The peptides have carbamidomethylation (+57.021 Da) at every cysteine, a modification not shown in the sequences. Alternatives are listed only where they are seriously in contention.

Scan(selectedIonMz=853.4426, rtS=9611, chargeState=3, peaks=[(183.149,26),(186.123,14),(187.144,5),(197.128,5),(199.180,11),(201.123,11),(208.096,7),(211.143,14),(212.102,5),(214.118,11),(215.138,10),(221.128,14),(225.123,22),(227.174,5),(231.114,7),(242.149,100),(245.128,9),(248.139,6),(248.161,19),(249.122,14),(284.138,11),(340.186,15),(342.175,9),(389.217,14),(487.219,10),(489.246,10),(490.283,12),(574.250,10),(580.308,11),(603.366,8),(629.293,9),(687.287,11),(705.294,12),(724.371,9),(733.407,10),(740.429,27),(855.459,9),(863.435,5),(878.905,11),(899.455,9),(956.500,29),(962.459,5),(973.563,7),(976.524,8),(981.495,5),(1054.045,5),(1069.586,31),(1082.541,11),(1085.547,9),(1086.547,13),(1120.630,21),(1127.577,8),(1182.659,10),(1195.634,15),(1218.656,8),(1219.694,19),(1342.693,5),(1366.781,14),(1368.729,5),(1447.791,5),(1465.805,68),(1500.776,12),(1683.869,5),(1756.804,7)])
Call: IQFPIEM(ox)SMPWILTDHILETK
Confidence: 95%
Elemental formula: C118H184N26O33S2
Monoisotopic mass: 2557.2961 Da
Precursor error: +3.9 ppm
Backbone bonds with an ion: 14 of 20
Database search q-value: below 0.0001
Measured neutral mass: 2557.306 Da
Stretches of unproven order: I1-Q2, P4-M7, L18-E19, T20-K21
Peak assignments:
  183.149 internal PI-CO
  187.144 internal LT-CO
  197.128 internal LT-H2O
  199.180 internal IL-CO
  211.143 internal PI
  215.138 internal LT
  225.123 b(2)-NH3
  227.174 internal IL
  242.149 b(2)
  245.128 internal FP
  248.161 y(2)
  284.138 internal PW
  340.186 internal PIE
  389.217 b(3)
  487.219 internal PIEM(ox)
  490.283 y(4)
  574.250 internal PIEM(ox)S
  603.366 y(5)
  705.294 internal PIEM(ox)SM
  733.407 y(12)^2
  740.429 y(6)
  855.459 y(7)
  956.500 y(8)
  962.459 b(8)
  1069.586 y(9)
  1082.541 b(18)-H2O^2
  1085.547 y(18)^2
  1182.659 y(10)
  1368.729 y(11)
  1447.791 y(12)-H2O
  1465.805 y(12)
  1683.869 y(14)

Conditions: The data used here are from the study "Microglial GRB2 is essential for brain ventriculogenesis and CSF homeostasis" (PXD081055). Taxon: Mus musculus. The study asks how loss of the adaptor protein GRB2 in microglia affects brain development and cerebrospinal fluid homeostasis. Whole brains from control (Grb2 fl/fl) mice and hydrocephalic mice with microglia-specific Grb2 deletion (Cx3cr1-Cre Grb2 fl/fl) were compared by label-free proteomics. Conditions of this sample: material: whole brain; genotype: wild type (Grb2 fl/fl control). Proteolysis was carried out with trypsin. The spectra come from Q Exactive Plus, and fragmentation was by HCD.